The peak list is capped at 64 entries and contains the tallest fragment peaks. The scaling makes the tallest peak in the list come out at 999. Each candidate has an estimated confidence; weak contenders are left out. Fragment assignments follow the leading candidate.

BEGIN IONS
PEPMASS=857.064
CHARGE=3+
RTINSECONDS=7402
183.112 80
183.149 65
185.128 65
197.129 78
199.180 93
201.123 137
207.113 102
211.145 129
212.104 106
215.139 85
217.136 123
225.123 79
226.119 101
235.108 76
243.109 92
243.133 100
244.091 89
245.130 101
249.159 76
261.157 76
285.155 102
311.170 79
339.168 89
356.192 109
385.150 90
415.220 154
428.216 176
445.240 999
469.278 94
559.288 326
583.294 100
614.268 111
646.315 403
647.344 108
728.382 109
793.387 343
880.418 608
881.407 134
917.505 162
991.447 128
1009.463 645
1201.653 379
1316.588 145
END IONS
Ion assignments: 261.157 = y2 +NK, 445.240 = y4 +PS, 559.288 = y5 +N, 646.315 = y6 +S, 793.387 = y7 +F, 880.418 = y8 +S, 1009.463 = y9 +E, 285.155 = b3 +LGN, 356.192 = b4 +A, 469.278 = b5 +L, 728.382 = b7 +MQ, 1316.588 = b13, 428.216 = y4-NH3, 991.447 = y9-H2O, 339.168 = b4-NH3, 583.294 = b6-NH3, 185.128 = internal-AL, 207.113 = internal-SF-CO, 212.104 = internal-NP, 215.139 = internal-LE-CO, 217.136 = internal-LM-CO, 225.123 = internal-LE-H2O, 235.108 = internal-SF, 243.109 = internal-GNA, 243.133 = internal-LE, 244.091 = internal-QD, 245.130 = internal-LM
First choice: LGNALMQDPSMSAMLESFSNPSNK
ID confidence: 0.99
Chemical formula: C107H173N29O38S3
Calculated monoisotopic mass: 2568.1658 Da
Bonds covered: 12 of 23
Measured neutral mass: 2568.170 Da

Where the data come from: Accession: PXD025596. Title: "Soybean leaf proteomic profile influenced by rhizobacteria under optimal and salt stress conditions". The sample was prepared from Glycine max. Enzyme used for proteolysis: trypsin. Mass spectrometer: Q Exactive HF.